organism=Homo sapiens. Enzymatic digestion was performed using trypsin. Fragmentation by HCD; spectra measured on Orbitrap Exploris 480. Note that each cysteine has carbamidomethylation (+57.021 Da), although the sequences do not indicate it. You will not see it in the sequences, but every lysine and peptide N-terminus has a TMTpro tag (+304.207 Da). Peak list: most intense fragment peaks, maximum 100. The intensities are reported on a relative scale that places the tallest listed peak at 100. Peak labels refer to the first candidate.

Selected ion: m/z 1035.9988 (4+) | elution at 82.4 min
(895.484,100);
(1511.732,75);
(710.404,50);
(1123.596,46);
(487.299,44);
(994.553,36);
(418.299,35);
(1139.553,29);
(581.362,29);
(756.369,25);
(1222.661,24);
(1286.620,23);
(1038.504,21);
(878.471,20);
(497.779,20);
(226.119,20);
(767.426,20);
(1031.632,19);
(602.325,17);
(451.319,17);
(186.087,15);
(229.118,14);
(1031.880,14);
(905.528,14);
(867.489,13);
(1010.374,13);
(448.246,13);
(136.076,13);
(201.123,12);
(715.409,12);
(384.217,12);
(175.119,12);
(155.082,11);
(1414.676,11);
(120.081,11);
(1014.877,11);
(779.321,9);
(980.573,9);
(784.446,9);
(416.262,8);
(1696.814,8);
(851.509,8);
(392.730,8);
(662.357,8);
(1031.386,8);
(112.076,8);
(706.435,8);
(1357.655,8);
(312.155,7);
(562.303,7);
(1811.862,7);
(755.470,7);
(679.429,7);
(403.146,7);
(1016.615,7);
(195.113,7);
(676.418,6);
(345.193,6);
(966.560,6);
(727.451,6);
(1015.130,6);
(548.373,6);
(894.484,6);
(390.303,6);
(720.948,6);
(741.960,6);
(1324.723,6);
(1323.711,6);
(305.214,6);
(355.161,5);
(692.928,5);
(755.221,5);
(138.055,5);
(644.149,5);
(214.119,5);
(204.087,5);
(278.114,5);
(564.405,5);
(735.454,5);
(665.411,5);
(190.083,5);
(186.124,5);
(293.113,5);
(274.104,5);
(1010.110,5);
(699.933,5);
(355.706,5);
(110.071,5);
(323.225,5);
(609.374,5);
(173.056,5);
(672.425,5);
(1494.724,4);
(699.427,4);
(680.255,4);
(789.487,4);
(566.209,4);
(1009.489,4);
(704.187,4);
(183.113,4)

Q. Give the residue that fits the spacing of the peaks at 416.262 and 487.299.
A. The distance between the peaks is 71.037, which fits the residue mass of alanine (A), 71.037.

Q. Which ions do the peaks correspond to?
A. {"y1 +R": 175.119, "y4 +GLA": 416.262, "y5 +A": 487.299, "y6 +D": 602.325, "y7 +L": 715.409, "y8 +Y": 878.471, "y9 +C": 1038.504, "y10 +T": 1139.553, "y11 +F": 1286.620, "y12 +A": 1357.655, "y13 +G": 1414.676, "y14 +P": 1511.732, "y14++": 756.369, "y16 +GQ": 1696.814, "b1 +I": 418.299, "b2 +Y": 581.362, "b3 +E": 710.404, "b4 +G": 767.426, "b5 +Q": 895.484, "b6 +V": 994.553, "b7 +E": 1123.596, "b8 +V": 1222.661, "b9 +T": 1323.711, "a1": 390.303, "a5": 867.489, "a6": 966.560, "internal-PG": 155.082, "internal-GD": 173.056, "internal-VT-H2O": 183.113, "internal-GQ": 186.087, "internal-NV-CO": 186.124, "internal-VT": 201.123, "internal-NV": 214.119, "internal-QP": 226.119, "internal-VE": 229.118, "internal-TGD": 274.104, "internal-YN": 278.114, "internal-YE": 293.113, "internal-TGDE": 403.146, "immonium F": 120.081, "immonium Y": 136.076, "tag ion": 305.214, "b9 13C": 1324.723}

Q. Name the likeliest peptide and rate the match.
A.
1. IYEGQVEVTGDEYNVESIDGQPGAFTCYLDAGLAR 0.99

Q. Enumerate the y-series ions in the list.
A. y1, y4, y5, y6, y7, y8, y9, y10, y11, y12, y13, y14 and y16.

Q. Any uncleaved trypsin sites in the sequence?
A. Count: 0.

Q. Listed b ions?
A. b1, b2, b3, b4, b5, b6, b7, b8 and b9.